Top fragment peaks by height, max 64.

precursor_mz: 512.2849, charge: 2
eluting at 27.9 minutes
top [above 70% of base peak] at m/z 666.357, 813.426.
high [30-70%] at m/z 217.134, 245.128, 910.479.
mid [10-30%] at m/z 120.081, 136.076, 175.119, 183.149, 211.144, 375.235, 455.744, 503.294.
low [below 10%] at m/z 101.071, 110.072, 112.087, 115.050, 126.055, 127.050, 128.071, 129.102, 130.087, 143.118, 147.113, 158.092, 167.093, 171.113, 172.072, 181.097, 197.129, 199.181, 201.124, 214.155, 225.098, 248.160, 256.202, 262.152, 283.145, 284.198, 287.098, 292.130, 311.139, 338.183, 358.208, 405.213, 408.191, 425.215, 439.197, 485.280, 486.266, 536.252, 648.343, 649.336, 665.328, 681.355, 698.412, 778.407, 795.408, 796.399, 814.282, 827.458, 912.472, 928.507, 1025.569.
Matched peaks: 175.119 y1 +R, 262.152 y2 +S, 375.235 y3 +I, 503.294 y4 +Q, 666.357 y5 +Y, 813.426 y6 +F, 910.479 y7 +P, 455.744 y7^2+, 211.144 b2 +LP, 358.208 b3 +F, 649.336 b5 +YQ, 158.092 y1-17, 245.128 y2-17, 485.280 y4-18, 486.266 y4-17, 648.343 y5-18, 795.408 y6-18, 796.399 y6-17, 183.149 a2, 201.124 internal IS, 283.145 internal FY-28, 292.130 internal YQ, 311.139 internal FY, 405.213 internal YQI, 408.191 internal PFY, 439.197 internal FYQ, 536.252 internal PFYQ, 101.071 imm(Q), 112.087 imm(R-17), 120.081 imm(F), 136.076 imm(Y)
Likeliest peptide: LPFYQISR [very high, 99%]
Formula: C49H74N12O12
Calculated mass: 1022.5549 Da
Mass error: +0.3 ppm
Measured neutral mass: 1022.555 Da
Order not fixed by the main ion series: none

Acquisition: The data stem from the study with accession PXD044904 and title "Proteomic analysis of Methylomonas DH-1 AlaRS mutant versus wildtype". The sample was prepared from Methylomonas sp. Cell lysate proteins (100 µg) in TEAB reduced with DTT, alkylated with IAA, trypsin-digested, desalted on Oasis HLB; nanoLC on PepMap C18 50 cm, 130 min gradient; Q Exactive Plus positive mode, data-dependent top 12. Conditions of this sample: strain: DH-1; material: cells; medium: nitrate mineral salts medium with 20% methane. Proteolysis: trypsin. Instrument: Q Exactive Plus (fragmentation by HCD).